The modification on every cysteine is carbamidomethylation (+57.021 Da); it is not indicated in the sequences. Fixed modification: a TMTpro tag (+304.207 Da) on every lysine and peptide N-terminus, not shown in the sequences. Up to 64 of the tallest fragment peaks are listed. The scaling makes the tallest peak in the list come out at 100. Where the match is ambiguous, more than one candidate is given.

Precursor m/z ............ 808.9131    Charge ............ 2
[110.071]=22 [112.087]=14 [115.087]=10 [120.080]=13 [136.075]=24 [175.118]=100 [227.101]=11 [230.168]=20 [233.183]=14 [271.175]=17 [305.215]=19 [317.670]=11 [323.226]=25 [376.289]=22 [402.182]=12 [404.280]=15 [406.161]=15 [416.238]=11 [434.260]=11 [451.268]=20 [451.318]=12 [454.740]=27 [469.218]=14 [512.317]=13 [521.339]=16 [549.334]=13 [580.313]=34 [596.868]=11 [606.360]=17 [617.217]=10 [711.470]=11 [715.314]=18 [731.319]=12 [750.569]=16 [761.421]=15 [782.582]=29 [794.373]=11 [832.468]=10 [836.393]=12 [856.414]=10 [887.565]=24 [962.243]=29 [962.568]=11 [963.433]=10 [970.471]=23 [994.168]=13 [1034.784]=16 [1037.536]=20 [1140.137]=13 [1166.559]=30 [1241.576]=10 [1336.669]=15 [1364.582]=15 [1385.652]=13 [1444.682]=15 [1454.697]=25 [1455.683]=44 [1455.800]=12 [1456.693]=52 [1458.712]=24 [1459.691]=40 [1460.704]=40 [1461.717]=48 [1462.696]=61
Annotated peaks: 175.118 [y1] | 451.268 [y3] | 580.313 [y4] | 856.414 [y6] | 970.471 [y7] | 404.280 [b1] | 761.421 [b4] | 1037.536 [b6] | 1166.559 [b7] | 271.175 [y2-17] | 376.289 [a1] | 406.161 [internal FEE] | 112.087 [immonium R-17] | 120.080 [immonium F] | 136.075 [immonium Y] | 305.215 [cleaved tag]
Top hit: VNENFEEYLR (firm)
Modifications: only the fixed ones
Calculated mass: 1615.8167 Da
Precursor error: -3.1 ppm
Backbone bonds with an ion: 6 of 9
Source protein: Retinol-binding protein 1 (RBP1, P09455)
Residues: 13-22
Organism: Homo sapiens
Precursor neutral mass: 1615.812 Da

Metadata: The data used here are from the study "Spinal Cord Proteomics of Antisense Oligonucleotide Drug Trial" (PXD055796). Sample source (organism): Homo sapiens. Recorded for this sample: run type: fraction series; material: spinal cord tissue; extract: high-pH reversed-phase peptide fraction; fraction: 57. Digestion was done with trypsin. The fragmentation method was HCD, and the measurements were made on Orbitrap Astral.